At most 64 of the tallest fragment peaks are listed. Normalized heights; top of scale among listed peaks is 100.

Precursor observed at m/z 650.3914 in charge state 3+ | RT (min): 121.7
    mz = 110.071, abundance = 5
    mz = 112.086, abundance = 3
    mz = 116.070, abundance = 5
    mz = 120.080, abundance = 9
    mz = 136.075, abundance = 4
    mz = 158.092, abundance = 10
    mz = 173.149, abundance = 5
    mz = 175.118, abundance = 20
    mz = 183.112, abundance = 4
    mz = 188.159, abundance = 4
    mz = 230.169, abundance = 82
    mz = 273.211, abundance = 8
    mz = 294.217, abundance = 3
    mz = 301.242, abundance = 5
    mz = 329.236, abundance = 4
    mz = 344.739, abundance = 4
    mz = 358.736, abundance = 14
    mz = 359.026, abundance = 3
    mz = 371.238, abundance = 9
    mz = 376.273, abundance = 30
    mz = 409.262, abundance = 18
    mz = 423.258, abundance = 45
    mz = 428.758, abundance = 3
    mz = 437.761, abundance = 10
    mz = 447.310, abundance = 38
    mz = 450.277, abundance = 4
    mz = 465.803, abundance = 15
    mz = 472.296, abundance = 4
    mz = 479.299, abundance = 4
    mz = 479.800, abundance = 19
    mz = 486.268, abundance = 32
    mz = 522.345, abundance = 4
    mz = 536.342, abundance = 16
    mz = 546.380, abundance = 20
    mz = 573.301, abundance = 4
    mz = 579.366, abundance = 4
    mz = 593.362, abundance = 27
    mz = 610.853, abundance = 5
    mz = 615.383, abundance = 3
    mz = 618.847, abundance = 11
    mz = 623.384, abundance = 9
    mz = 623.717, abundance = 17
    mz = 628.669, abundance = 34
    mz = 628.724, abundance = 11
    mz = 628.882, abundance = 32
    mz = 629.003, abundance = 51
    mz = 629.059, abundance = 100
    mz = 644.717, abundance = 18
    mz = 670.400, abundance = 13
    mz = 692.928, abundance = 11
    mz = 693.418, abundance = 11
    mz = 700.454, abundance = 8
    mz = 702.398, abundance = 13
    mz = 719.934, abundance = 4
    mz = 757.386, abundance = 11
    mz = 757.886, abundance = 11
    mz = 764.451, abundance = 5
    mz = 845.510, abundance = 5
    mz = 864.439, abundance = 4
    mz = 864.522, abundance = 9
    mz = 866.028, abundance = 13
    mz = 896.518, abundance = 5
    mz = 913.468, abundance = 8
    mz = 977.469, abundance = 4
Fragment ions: y1 +K[TMT6plex] (376.273), y2 +A (447.310), y3 +V (546.380), y4 +M[Oxidation] (693.418), y5 +A (764.451), b1^2 +[TMT6plex]-K[TMT6plex] (294.217), b2^2 +E (358.736), b3 +E (845.510), b3^2 (423.258), b4^2 +L (479.800), b5^2 +L (536.342), b6^2 +N (593.362), b7^2 +A (628.882), b8^2 +M[Oxidation] (702.398), y5-CH4SO (700.454), precursor-CH4SO^3 (629.059), precursor-NH3^3 (644.717), cleaved tag (230.169)
Proposed peptide: [TMT6plex]-K[TMT6plex]EELLNAM[Oxidation]VAK[TMT6plex] - confident, 99%
Precursor error: -5.7 ppm
Share of listed intensity explained: 52%
Backbone bonds with an ion: 10 of 10
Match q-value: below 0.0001
Order not fixed by the main ion series: none

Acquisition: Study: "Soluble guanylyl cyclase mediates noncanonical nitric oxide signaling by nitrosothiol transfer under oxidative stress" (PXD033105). Organisms in this study: Mus musculus and Rattus norvegicus. Protein digestion was performed with trypsin. For these measurements the instrument was Q Exactive HF.